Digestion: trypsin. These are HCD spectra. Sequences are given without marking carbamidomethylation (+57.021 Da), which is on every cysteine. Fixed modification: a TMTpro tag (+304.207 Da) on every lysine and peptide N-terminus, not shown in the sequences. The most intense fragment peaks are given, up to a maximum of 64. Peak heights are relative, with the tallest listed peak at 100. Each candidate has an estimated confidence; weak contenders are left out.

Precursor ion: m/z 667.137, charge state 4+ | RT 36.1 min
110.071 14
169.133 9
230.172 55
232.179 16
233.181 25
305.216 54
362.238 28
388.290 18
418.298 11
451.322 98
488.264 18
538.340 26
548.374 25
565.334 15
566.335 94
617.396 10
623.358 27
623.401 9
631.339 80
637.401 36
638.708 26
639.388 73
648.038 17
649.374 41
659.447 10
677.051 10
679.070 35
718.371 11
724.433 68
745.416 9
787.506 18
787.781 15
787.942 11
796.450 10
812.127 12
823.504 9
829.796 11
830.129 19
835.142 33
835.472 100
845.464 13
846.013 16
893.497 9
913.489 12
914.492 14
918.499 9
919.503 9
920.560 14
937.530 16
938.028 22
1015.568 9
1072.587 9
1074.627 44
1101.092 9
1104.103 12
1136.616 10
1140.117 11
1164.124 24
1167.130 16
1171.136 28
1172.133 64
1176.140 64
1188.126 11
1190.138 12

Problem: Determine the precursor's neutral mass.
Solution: Evaluating 4 × (m/z − 1.00728) gives 2664.519 Da.

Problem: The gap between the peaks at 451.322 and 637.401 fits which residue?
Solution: A difference of 186.079 is observed; it matches tryptophan (W), residue mass 186.079.

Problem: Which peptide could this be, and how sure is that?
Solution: GPGDSTRPSKPGPVSWK, probability 99%

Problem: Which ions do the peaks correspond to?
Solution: {"tag ion": 305.216, "b1": 362.238, "y1": 451.322, "b7++": 488.264, "internal-PSK": 617.396, "b4": 631.339, "y2": 637.401, "b14+++": 648.038, "b15+++": 677.051, "y13+++": 679.070, "b5": 718.371, "y3": 724.433, "b10-NH3++": 787.942, "b10++": 796.450, "y4": 823.504, "y10++": 846.013, "y5": 920.560, "y7": 1074.627}